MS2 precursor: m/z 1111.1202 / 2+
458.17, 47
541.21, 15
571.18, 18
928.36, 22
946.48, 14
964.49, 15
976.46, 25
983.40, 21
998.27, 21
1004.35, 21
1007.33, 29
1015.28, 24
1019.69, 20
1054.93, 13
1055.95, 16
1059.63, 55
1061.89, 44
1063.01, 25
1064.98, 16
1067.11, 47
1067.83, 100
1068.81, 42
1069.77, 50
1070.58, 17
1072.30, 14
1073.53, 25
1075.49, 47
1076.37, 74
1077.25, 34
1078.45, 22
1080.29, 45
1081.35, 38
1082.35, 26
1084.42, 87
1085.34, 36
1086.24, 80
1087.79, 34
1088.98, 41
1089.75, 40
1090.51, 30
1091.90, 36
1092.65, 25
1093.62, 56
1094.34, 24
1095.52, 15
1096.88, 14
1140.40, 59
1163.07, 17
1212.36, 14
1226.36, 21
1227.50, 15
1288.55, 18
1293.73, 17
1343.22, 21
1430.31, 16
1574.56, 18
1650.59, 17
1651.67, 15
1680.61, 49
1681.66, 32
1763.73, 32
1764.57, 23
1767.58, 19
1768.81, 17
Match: [Carbamidomethyl]-VLLASPDLQEAVEEVLPTLK [low, 40%]; something else [low, 60%]
Labelled peaks: 458.17 y(4), 541.21 b(5), 571.18 y(5), 928.36 y(8), 976.46 b(9)-H2O or y(18)++, 1293.73 b(12), 1650.59 b(15), 1651.67 b(15) 13C, 1680.61 y(15), 1681.66 y(15) 13C, 1763.73 b(16), 1764.57 b(16) 13C, 1767.58 y(16)

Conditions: The protease here was trypsin. Precursors were fragmented using CID. Fragments were measured at unit resolution, so match them within 0.5 m/z.